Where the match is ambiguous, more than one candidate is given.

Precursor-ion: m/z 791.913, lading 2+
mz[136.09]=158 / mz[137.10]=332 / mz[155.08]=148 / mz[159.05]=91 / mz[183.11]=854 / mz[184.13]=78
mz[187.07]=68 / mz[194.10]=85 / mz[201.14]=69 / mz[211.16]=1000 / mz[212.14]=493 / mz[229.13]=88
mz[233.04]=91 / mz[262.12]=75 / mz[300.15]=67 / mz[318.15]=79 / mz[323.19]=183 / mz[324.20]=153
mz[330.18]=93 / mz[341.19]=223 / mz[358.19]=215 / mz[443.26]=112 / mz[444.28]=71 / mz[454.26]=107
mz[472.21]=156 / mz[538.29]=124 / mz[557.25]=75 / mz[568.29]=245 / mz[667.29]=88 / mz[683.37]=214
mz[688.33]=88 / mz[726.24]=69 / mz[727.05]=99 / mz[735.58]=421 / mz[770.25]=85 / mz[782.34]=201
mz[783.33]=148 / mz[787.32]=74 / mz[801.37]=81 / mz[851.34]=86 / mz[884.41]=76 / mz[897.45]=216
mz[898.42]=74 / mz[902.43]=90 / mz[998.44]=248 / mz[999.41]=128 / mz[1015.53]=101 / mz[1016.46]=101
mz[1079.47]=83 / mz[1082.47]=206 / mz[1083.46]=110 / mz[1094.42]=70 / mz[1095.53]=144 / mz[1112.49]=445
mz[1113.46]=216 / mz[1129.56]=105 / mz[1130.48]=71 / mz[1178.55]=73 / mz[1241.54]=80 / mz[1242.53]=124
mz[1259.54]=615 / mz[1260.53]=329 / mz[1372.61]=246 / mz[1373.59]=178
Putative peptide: IPLFNTDVDNLEGK[Label:13C(6)15N(2)]
Est. probability: 99%
Modified residues: a heavy SILAC label on K14
Calculated monoisotopic mass: 1581.8130 Da
Neutral mass: 1581.811 Da
Labelled peaks:
- y1, 155.08
- y2, 212.14
- y3, 341.19
- y4, 454.26
- y6, 683.37
- y7, 782.34
- y8, 897.45
- y9, 998.44
- y10, 1112.49
- y11, 1259.54
- y12, 1372.61
- y13++, 735.58
- b2, 211.16
- b3, 324.20
- b7, 801.37
- b9, 1015.53
- b10, 1129.56
- y1-H2O, 137.10
- y2-H2O, 194.10
- y3-H2O, 323.19
- y10-H2O, 1094.42
- y10-NH3, 1095.53
- y11-H2O, 1241.54
- y13-H2O++, 726.24
- a2, 183.11
- a4, 443.26
- y5 or b5-NH3, 568.29
- b11 or y11-NH3, 1242.53
- y8 isotope, 898.42
- y9 isotope, 999.41
- y10 isotope, 1113.46
- b10 isotope, 1130.48
- y11 isotope, 1260.53
- y12 isotope, 1373.59

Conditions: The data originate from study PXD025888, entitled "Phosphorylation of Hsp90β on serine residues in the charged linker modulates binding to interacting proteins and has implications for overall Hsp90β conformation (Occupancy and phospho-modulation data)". Origin (species): Homo sapiens. Spectrometer: Orbitrap Fusion. The fragment scans are low resolution (about ±0.5 m/z).